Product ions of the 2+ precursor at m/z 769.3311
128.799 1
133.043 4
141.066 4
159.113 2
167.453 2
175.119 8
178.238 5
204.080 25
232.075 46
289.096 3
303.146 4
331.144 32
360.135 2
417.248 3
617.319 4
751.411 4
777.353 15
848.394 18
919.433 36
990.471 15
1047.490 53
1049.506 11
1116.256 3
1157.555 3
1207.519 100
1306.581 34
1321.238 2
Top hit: C[+57.0215]AVC[+57.0215]GAAAC[+57.0215]AELER, very high, 99%
Chemical formula: C59H100N20O22S3
Calculated mass: 1536.6483 Da
Explained intensity: 92%
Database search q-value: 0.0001
Order not shown by the fragments: C1-A2, A10-E11, L12-E13
Annotated peaks:
ion	m/z
y1	175.119
y3	417.248
y5	617.319
y6	777.353
y7	848.394
y8	919.433
y9	990.471
y10	1047.490
y11	1207.519
y12	1306.581
b2	232.075
b3	331.144
a1	133.043
a2	204.080
a3	303.146
internal C[+57.0215]GA	289.096
internal C[+57.0215]GAA	360.135

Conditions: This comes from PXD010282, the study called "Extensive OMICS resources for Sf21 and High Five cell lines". Species in the dataset: Spodoptera frugiperda and Trichoplusia ni. Conditions of this sample: strain: High Five; material: cells; extract: tryptic peptides, high pH reversed-phase prefractionated; method: MaxQuant Andromeda peak list, HCD FTMS. The proteins underwent trypsin digestion. The peak lists were processed by MaxQuant, which moves fragments of known charge to their 1+ m/z.